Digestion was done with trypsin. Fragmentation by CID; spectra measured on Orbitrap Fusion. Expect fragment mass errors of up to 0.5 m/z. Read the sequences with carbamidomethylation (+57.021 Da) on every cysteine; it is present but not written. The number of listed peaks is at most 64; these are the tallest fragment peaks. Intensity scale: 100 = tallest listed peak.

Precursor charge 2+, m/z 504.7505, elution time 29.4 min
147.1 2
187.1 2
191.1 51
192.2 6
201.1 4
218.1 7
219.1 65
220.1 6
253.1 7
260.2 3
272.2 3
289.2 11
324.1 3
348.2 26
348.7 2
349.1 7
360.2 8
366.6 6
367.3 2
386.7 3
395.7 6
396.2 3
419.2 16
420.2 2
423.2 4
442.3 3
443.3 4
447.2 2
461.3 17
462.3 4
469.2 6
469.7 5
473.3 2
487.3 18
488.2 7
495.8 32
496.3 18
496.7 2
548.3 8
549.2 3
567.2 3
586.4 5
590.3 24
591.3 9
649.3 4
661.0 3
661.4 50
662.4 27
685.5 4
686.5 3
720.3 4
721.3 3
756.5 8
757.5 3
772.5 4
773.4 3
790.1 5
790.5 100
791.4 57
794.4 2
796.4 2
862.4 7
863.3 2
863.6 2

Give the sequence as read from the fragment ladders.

Converting the precursor at m/z 504.7505 (2+) to neutral mass gives 1007.486 Da.

y series, C-terminal end first, starting from the mass of water plus a proton (19.018):
y1 147.1: +128.1 = K/Q
y2 218.1: +71.0 = A
y3 289.2: +71.1 = A
y4 360.2: +71.0 = A
y5 461.3: +101.1 = T
y6 590.3: +129.0 = E
y7 661.4: +71.1 = A
y8 790.5: +129.1 = E
The last y ion falls 218.0 short of MH+, which corresponds to a gap that may be A + F, or A + M(+15.99), or M + S (this step gives no order)

b series, read from the N-terminus, beginning at a proton (1.007):
b2 219.1: +218.1 = a gap that may be A + F, or A + M(+15.99), or M + S (this step gives no order)
b3 348.2: +129.1 = E
b4 419.2: +71.0 = A
b5 548.3: +129.1 = E
b6 649.3: +101.0 = T
b7 720.3: +71.0 = A
b9 862.4: +142.1 = possibly A + A
Remainder from the last b ion to MH+ minus water: 128.1 = K/Q

These singly charged ions give only part of the sequence: <gap 218.1>EAETAAA(K/Q).

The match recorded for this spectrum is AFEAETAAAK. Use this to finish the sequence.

218.1: AF, 218.106 by calculation
Total: 1007.492 Da calculated, 1007.486 Da from the precursor.

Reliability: 99%
Interpreted peaks: 147.1 -> y1, 191.1 -> a2, 218.1 -> y2, 219.1 -> b2, 272.2 -> y3-NH3, 289.2 -> y3, 348.2 -> b3, 360.2 -> y4, 419.2 -> b4, 420.2 -> b4 M+1, 443.3 -> y5-H2O, 461.3 -> y5, 462.3 -> y5 M+1, 495.8 -> p-H2O++, 548.3 -> b5, 549.2 -> b5 M+1, 590.3 -> y6, 591.3 -> y6 M+1, 649.3 -> b6, 661.4 -> y7, 662.4 -> y7 M+1, 720.3 -> b7, 772.5 -> y8-H2O, 790.5 -> y8, 862.4 -> b9, 863.3 -> b9 M+1